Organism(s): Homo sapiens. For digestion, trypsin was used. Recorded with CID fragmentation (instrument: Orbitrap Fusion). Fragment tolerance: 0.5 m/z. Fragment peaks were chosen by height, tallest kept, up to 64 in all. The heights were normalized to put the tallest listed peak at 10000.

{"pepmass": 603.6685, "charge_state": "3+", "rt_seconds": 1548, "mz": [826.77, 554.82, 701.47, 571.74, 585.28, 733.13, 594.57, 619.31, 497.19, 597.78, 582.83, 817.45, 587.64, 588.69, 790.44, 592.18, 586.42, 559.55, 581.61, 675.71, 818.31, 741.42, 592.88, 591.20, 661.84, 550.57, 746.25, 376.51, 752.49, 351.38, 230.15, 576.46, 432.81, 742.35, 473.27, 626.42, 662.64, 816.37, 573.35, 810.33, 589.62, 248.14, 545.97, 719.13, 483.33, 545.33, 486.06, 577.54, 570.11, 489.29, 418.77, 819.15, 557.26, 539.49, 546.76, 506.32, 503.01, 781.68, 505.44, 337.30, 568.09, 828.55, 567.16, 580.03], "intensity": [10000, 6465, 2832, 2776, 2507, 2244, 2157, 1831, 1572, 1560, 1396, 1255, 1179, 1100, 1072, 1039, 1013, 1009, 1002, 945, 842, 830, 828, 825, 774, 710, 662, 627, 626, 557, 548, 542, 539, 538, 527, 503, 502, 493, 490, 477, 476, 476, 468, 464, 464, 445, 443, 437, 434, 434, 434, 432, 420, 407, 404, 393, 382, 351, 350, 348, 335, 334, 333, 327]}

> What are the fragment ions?
ion	m/z
y7++	473.27
y8++ or b5++	554.82
prec-H2O+++	597.78
b6++	619.31
b7++	675.71
b2+ or y5+	701.47
b8++	733.13
y6+	816.37

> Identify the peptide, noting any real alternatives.
[TMT6plex]-NK[TMT6plex]YEDEINK[Acetyl]R
Assignment confidence: 99%
Also possible: nothing close

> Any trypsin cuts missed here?
1 left uncut: after K2.

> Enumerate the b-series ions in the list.
b6, b7 and b8.

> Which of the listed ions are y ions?
y6 and y7.

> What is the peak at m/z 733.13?
The ion b8++ accounts for m/z 733.13: the first 8 residues (NKYEDEIN), charge 2+.